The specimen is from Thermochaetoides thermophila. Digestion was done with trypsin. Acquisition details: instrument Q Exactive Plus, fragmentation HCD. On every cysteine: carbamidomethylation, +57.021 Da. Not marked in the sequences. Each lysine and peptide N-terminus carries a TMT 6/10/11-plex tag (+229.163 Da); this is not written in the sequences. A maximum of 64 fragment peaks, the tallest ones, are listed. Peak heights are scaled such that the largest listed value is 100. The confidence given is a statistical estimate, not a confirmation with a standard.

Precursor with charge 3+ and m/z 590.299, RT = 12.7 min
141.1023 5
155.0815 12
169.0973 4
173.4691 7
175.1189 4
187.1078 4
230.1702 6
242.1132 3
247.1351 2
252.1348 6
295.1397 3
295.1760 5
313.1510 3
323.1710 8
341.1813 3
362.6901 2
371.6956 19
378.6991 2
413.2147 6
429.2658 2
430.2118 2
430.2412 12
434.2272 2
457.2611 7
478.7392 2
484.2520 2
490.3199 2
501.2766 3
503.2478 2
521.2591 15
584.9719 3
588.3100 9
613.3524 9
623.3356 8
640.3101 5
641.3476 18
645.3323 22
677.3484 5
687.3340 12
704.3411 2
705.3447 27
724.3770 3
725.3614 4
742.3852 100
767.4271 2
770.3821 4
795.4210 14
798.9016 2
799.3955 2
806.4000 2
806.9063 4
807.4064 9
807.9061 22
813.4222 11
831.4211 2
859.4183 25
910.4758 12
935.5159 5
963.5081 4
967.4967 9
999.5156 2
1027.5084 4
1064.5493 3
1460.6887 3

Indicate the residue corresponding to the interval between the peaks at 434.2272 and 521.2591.
The observed gap, 87.0319, agrees with the residue mass of serine (S), 87.0320.

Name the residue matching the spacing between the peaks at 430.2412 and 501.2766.
The match is alanine (A): gap 71.0354, residue mass 71.0371.

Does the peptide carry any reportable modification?
Affirmative: oxidation on M1.

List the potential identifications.
1) M[Oxidation]GSPSPGPAPGSAPASR: 0.99

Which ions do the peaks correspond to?
y1 175.1189; y4 430.2412; y5 501.2766; y6 588.3100; y7 645.3323; y7 2+ 323.1710; y8 742.3852; y8 2+ 371.6956; y9 813.4222; y10 910.4758; y11 967.4967; y11 2+ 484.2520; y12 1064.5493; b2 434.2272; b3 521.2591; b5 705.3447; b7 859.4183; b9 1027.5084; y4-NH3 413.2147; y8-H2O 724.3770; y8-NH3 725.3614; y8-H2O 2+ 362.6901; b3-CH4SO 457.2611; b3-H2O 503.2478; b5-CH4SO 641.3476; b5-H2O 687.3340; b7-CH4SO 795.4210; b9-CH4SO 963.5081; a5 677.3484; a7 831.4211; a9 999.5156; int PA-CO 141.1023; int PG 155.0815; int PA 169.0973; int GSP 242.1132; int PGP 252.1348; int APGS 313.1510; tag ion 230.1702

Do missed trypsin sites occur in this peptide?
It has none.

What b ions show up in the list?
b2, b3, b5, b7 and b9.